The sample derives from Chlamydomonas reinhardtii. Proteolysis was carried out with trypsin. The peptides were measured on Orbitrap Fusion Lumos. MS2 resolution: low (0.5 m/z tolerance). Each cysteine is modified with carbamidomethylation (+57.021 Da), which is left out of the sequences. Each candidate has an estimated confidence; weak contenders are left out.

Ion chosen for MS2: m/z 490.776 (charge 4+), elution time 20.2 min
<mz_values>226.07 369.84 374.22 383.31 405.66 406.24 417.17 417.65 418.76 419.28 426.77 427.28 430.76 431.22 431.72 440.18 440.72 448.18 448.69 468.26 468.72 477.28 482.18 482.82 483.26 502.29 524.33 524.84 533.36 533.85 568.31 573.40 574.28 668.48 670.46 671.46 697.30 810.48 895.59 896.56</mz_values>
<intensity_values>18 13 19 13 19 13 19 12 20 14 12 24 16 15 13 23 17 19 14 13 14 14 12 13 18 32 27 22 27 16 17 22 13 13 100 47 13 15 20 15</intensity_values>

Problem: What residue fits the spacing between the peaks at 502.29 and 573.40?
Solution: The separation is 71.11, consistent with alanine (A) at residue mass 71.04.

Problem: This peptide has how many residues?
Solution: Peptide length = 19 residues.

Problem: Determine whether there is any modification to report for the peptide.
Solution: No, there is none to report.

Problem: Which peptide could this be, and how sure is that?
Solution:
1. AGSKRPAPAQTPQPAKAQR, 0.99

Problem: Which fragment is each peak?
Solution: 374.22 -> y3 | 383.31 -> b8²⁺ | 418.76 -> b9²⁺ | 482.82 -> b10²⁺ | 502.29 -> y4 | 533.36 -> b11²⁺ | 573.40 -> y5 | 668.48 -> b7 | 670.46 -> y6 | 671.46 -> y6 isotope | 895.59 -> y8 | 896.56 -> y8 isotope

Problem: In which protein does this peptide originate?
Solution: Nucleoplasmin-like domain-containing protein (CHLRE_12g551050v5, A0A2K3D658), residues 238 to 256.